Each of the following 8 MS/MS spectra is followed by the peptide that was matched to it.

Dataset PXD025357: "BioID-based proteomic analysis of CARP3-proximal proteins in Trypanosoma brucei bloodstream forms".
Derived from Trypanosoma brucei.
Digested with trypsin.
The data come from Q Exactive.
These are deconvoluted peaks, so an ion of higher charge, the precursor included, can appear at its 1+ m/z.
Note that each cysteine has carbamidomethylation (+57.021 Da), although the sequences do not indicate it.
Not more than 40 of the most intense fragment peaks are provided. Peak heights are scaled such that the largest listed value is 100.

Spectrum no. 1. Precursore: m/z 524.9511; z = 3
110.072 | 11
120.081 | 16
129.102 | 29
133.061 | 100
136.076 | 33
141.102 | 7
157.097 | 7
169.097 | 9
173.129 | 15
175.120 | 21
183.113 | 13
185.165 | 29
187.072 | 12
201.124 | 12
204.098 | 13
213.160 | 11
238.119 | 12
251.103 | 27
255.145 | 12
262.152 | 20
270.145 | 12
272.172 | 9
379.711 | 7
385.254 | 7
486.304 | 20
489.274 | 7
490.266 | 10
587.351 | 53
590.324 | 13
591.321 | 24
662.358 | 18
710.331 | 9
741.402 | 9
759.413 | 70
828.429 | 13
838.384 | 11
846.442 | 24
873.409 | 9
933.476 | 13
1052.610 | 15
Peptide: DYNKPPASITTIPR - 0.99
Monoisotopic mass: 1571.8308 Da; Backbone bonds with an ion: 7 of 13; Order not fixed by the main ion series: D1-K4, P5-S8
Peak labels:
110.072 | 11 [?]
120.081 | 16 [?]
129.102 | 29 [?]
133.061 | 100 [?]
136.076 | 33 [imm(Y)]
141.102 | 7 [?]
157.097 | 7 [?]
169.097 | 9 [?]
173.129 | 15 [?]
175.120 | 21 [y(1)]
183.113 | 13 [?]
185.165 | 29 [?]
187.072 | 12 [?]
201.124 | 12 [?]
204.098 | 13 [?]
213.160 | 11 [?]
238.119 | 12 [?]
251.103 | 27 [a(2)]
255.145 | 12 [y(2)-NH3]
262.152 | 20 [?]
270.145 | 12 [?]
272.172 | 9 [y(2)]
379.711 | 7 [?]
385.254 | 7 [y(3)]
486.304 | 20 [y(4)]
489.274 | 7 [?]
490.266 | 10 [?]
587.351 | 53 [y(5)]
590.324 | 13 [?]
591.321 | 24 [?]
662.358 | 18 [?]
710.331 | 9 [?]
741.402 | 9 [?]
759.413 | 70 [?]
828.429 | 13 [?]
838.384 | 11 [?]
846.442 | 24 [?]
873.409 | 9 [b(8)]
933.476 | 13 [?]
1052.610 | 15 [y(10)]

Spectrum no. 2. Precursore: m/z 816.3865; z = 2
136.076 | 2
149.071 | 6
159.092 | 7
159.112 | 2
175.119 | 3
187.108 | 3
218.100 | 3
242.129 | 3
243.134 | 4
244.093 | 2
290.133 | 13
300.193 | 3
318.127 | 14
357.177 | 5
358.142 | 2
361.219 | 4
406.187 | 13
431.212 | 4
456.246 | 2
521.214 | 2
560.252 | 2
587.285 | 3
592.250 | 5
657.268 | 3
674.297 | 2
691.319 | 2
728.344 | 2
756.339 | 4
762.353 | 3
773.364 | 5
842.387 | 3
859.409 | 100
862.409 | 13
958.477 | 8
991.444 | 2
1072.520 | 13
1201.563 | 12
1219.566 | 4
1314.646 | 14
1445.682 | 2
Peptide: WMLENVPAVADACR - 0.99
Monoisotopic mass: 1630.7596 Da; Backbone bonds with an ion: 12 of 13; Order not fixed by the main ion series: A12-C13
Peak labels:
136.076 | 2 [?]
149.071 | 6 [?]
159.092 | 7 [imm(W)]
159.112 | 2 [?]
175.119 | 3 [y(1)]
187.108 | 3 [?]
218.100 | 3 [?]
242.129 | 3 [?]
243.134 | 4 [LE internal]
244.093 | 2 [EN internal]
290.133 | 13 [a(2)]
300.193 | 3 [?]
318.127 | 14 [b(2)]
357.177 | 5 [LEN internal]
358.142 | 2 [?]
361.219 | 4 [?]
406.187 | 13 [y(3)]
431.212 | 4 [b(3)]
456.246 | 2 [LENV internal]
521.214 | 2 [y(4)]
560.252 | 2 [b(4)]
587.285 | 3 [?]
592.250 | 5 [y(5)]
657.268 | 3 [b(5)-NH3]
674.297 | 2 [b(5)]
691.319 | 2 [y(6)]
728.344 | 2 [?]
756.339 | 4 [b(6)-NH3]
762.353 | 3 [y(7)]
773.364 | 5 [b(6)]
842.387 | 3 [y(8)-NH3]
859.409 | 100 [y(8)]
862.409 | 13 [?]
958.477 | 8 [y(9)]
991.444 | 2 [?]
1072.520 | 13 [y(10)]
1201.563 | 12 [y(11)]
1219.566 | 4 [?]
1314.646 | 14 [y(12)]
1445.682 | 2 [y(13)]

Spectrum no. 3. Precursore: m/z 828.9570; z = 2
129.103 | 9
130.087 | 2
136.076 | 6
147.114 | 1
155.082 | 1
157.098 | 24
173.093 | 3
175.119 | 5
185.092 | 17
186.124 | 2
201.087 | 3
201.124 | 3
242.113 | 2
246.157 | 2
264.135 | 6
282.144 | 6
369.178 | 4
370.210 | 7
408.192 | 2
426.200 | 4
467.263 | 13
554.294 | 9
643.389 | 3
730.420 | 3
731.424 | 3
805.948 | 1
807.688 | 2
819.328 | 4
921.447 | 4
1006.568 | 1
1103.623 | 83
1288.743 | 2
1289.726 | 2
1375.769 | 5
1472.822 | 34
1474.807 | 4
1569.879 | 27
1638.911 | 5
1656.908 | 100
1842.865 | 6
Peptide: SPPSGKPYLSGGGLIAR - 0.99
Monoisotopic mass: 1655.8995 Da; Backbone bonds with an ion: 11 of 16; Order not fixed by the main ion series: Y8-L9, G11-I15
Peak labels:
129.103 | 9 [?]
130.087 | 2 [?]
136.076 | 6 [imm(Y)]
147.114 | 1 [?]
155.082 | 1 [?]
157.098 | 24 [a(2)]
173.093 | 3 [?]
175.119 | 5 [y(1)]
185.092 | 17 [b(2)]
186.124 | 2 [GK internal]
201.087 | 3 [?]
201.124 | 3 [LS internal]
242.113 | 2 [PSG internal]
246.157 | 2 [y(2)]
264.135 | 6 [b(3)-H2O]
282.144 | 6 [b(3)]
369.178 | 4 [b(4)]
370.210 | 7 [PSGK internal]
408.192 | 2 [b(5)-H2O]
426.200 | 4 [b(5)]
467.263 | 13 [PPSGK internal]
554.294 | 9 [b(6)]
643.389 | 3 [y(7)]
730.420 | 3 [y(8)]
731.424 | 3 [?]
805.948 | 1 [?]
807.688 | 2 [?]
819.328 | 4 [?]
921.447 | 4 [?]
1006.568 | 1 [y(10)]
1103.623 | 83 [y(11)]
1288.743 | 2 [y(13)]
1289.726 | 2 [?]
1375.769 | 5 [y(14)]
1472.822 | 34 [y(15)]
1474.807 | 4 [?]
1569.879 | 27 [y(16)]
1638.911 | 5 [?]
1656.908 | 100 [parent]
1842.865 | 6 [?]

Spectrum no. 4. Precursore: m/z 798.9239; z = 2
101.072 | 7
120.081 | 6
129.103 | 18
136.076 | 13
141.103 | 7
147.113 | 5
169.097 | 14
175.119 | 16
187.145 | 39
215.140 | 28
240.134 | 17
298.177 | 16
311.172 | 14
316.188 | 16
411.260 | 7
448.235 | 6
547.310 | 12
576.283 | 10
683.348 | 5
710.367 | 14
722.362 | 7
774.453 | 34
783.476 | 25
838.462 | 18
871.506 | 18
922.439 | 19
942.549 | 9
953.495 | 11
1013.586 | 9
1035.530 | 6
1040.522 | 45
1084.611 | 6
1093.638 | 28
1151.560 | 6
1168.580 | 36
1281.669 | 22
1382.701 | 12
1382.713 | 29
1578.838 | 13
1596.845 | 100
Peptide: TLTLQSDKYVCIR - 0.99
Monoisotopic mass: 1595.8341 Da; Backbone bonds with an ion: 9 of 12; Order not fixed by the main ion series: T1-L2, Y9-V10, C11-I12
Peak labels:
101.072 | 7 [imm(Q)]
120.081 | 6 [?]
129.103 | 18 [?]
136.076 | 13 [imm(Y)]
141.103 | 7 [?]
147.113 | 5 [?]
169.097 | 14 [?]
175.119 | 16 [y(1)]
187.145 | 39 [a(2)]
215.140 | 28 [b(2)]
240.134 | 17 [?]
298.177 | 16 [b(3)-H2O]
311.172 | 14 [?]
316.188 | 16 [b(3)]
411.260 | 7 [b(4)-H2O]
448.235 | 6 [y(3)]
547.310 | 12 [?]
576.283 | 10 [y(9)-NH3(2+)]
683.348 | 5 [y(11)-NH3(2+)]
710.367 | 14 [y(5)]
722.362 | 7 [?]
774.453 | 34 [?]
783.476 | 25 [?]
838.462 | 18 [y(6)]
871.506 | 18 [?]
922.439 | 19 [?]
942.549 | 9 [?]
953.495 | 11 [y(7)]
1013.586 | 9 [?]
1035.530 | 6 [?]
1040.522 | 45 [y(8)]
1084.611 | 6 [?]
1093.638 | 28 [?]
1151.560 | 6 [y(9)-NH3]
1168.580 | 36 [y(9)]
1281.669 | 22 [y(10)]
1382.701 | 12 [?]
1382.713 | 29 [y(11)]
1578.838 | 13 [?]
1596.845 | 100 [parent]

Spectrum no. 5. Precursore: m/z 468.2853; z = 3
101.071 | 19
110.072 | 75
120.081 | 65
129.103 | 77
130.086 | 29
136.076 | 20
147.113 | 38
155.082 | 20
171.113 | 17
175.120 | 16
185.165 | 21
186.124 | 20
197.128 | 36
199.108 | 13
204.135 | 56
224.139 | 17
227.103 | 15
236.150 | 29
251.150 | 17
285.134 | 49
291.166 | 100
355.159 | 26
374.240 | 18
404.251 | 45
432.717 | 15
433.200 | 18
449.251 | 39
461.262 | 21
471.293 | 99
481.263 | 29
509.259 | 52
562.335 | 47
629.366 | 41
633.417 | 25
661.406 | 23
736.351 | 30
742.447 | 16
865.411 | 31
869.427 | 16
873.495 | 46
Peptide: TPIHIVIGTPGIGK - 0.99
Monoisotopic mass: 1401.8344 Da; Backbone bonds with an ion: 9 of 13; Order not fixed by the main ion series: T1-P2, I3-H4, G8-T9, G11-I12
Peak labels:
101.071 | 19 [?]
110.072 | 75 [imm(H)]
120.081 | 65 [?]
129.103 | 77 [y(1)-H2O]
130.086 | 29 [y(1)-NH3]
136.076 | 20 [?]
147.113 | 38 [y(1)]
155.082 | 20 [?]
171.113 | 17 [a(2)]
175.120 | 16 [?]
185.165 | 21 [?]
186.124 | 20 [y(2)-H2O]
197.128 | 36 [?]
199.108 | 13 [b(2)]
204.135 | 56 [y(2)]
224.139 | 17 [?]
227.103 | 15 [?]
236.150 | 29 [y(5)(2+)]
251.150 | 17 [?]
285.134 | 49 [?]
291.166 | 100 [?]
355.159 | 26 [?]
374.240 | 18 [y(4)]
404.251 | 45 [?]
432.717 | 15 [?]
433.200 | 18 [?]
449.251 | 39 [b(4)]
461.262 | 21 [?]
471.293 | 99 [y(5)]
481.263 | 29 [?]
509.259 | 52 [?]
562.335 | 47 [b(5)]
629.366 | 41 [y(7)]
633.417 | 25 [?]
661.406 | 23 [b(6)]
736.351 | 30 [?]
742.447 | 16 [y(8)]
865.411 | 31 [?]
869.427 | 16 [?]
873.495 | 46 [?]

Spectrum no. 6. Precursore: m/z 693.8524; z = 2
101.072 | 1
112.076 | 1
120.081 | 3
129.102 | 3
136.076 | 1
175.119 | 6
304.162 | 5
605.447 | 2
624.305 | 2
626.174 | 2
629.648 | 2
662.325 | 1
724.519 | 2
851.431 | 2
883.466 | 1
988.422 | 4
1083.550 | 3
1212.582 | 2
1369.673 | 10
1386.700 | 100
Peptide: RVELQQEAEER - 0.90
Monoisotopic mass: 1385.6899 Da; Backbone bonds with an ion: 3 of 10; Order not fixed by the main ion series: R1-E7, A8-E9
Peak labels:
101.072 | 1 [imm(Q)]
112.076 | 1 [?]
120.081 | 3 [?]
129.102 | 3 [?]
136.076 | 1 [?]
175.119 | 6 [y(1)]
304.162 | 5 [y(2)]
605.447 | 2 [?]
624.305 | 2 [?]
626.174 | 2 [?]
629.648 | 2 [?]
662.325 | 1 [?]
724.519 | 2 [?]
851.431 | 2 [?]
883.466 | 1 [b(7)]
988.422 | 4 [?]
1083.550 | 3 [b(9)]
1212.582 | 2 [b(10)]
1369.673 | 10 [?]
1386.700 | 100 [parent]

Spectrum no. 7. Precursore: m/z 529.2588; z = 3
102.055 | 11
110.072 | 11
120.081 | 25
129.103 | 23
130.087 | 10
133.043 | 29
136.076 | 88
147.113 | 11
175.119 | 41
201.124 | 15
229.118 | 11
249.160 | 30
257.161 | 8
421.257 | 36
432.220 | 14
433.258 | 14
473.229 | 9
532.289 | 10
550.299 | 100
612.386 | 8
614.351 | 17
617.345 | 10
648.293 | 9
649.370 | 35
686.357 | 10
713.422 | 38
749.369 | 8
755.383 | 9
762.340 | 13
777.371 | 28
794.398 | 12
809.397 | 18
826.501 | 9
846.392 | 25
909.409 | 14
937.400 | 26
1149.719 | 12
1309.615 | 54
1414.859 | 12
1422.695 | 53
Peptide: YLRPSCCVEFVR - 0.99
Monoisotopic mass: 1584.7541 Da; Backbone bonds with an ion: 9 of 11; Order not fixed by the main ion series: P4-S5, F10-V11
Peak labels:
102.055 | 11 [imm(E)]
110.072 | 11 [?]
120.081 | 25 [imm(F)]
129.103 | 23 [?]
130.087 | 10 [?]
133.043 | 29 [imm(C(cam))]
136.076 | 88 [imm(Y)]
147.113 | 11 [?]
175.119 | 41 [y(1)]
201.124 | 15 [VE-CO internal]
229.118 | 11 [VE internal]
249.160 | 30 [a(2)]
257.161 | 8 [y(2)-NH3]
421.257 | 36 [y(3)]
432.220 | 14 [?]
433.258 | 14 [b(3)]
473.229 | 9 [?]
532.289 | 10 [y(4)-H2O]
550.299 | 100 [y(4)]
612.386 | 8 [?]
614.351 | 17 [?]
617.345 | 10 [b(5)]
648.293 | 9 [?]
649.370 | 35 [y(5)]
686.357 | 10 [?]
713.422 | 38 [?]
749.369 | 8 [?]
755.383 | 9 [?]
762.340 | 13 [?]
777.371 | 28 [b(6)]
794.398 | 12 [?]
809.397 | 18 [y(6)]
826.501 | 9 [?]
846.392 | 25 [?]
909.409 | 14 [a(7)]
937.400 | 26 [b(7)]
1149.719 | 12 [?]
1309.615 | 54 [y(10)]
1414.859 | 12 [?]
1422.695 | 53 [y(11)]

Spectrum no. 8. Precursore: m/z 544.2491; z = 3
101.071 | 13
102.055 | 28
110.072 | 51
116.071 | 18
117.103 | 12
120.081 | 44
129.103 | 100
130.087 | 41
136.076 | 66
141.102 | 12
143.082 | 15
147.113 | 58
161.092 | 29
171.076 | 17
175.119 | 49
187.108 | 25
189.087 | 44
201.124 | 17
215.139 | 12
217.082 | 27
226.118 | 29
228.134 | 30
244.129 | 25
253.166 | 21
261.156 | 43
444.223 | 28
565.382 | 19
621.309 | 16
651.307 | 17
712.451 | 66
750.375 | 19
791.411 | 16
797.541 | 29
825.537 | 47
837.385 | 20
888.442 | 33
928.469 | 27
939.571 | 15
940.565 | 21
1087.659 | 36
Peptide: SELDSYVTDASCKR - 0.90
Monoisotopic mass: 1629.7305 Da; Backbone bonds with an ion: 4 of 13; Order not fixed by the main ion series: S1-E2, L3-V7, T8-D9, A10-K13
Peak labels:
101.071 | 13 [?]
102.055 | 28 [imm(E)]
110.072 | 51 [?]
116.071 | 18 [?]
117.103 | 12 [?]
120.081 | 44 [?]
129.103 | 100 [?]
130.087 | 41 [?]
136.076 | 66 [imm(Y)]
141.102 | 12 [?]
143.082 | 15 [?]
147.113 | 58 [?]
161.092 | 29 [?]
171.076 | 17 [?]
175.119 | 49 [y(1)]
187.108 | 25 [?]
189.087 | 44 [a(2)]
201.124 | 17 [?]
215.139 | 12 [?]
217.082 | 27 [b(2)]
226.118 | 29 [?]
228.134 | 30 [?]
244.129 | 25 [?]
253.166 | 21 [?]
261.156 | 43 [?]
444.223 | 28 [?]
565.382 | 19 [?]
621.309 | 16 [y(5)]
651.307 | 17 [?]
712.451 | 66 [?]
750.375 | 19 [?]
791.411 | 16 [?]
797.541 | 29 [?]
825.537 | 47 [?]
837.385 | 20 [y(7)]
888.442 | 33 [?]
928.469 | 27 [?]
939.571 | 15 [?]
940.565 | 21 [?]
1087.659 | 36 [?]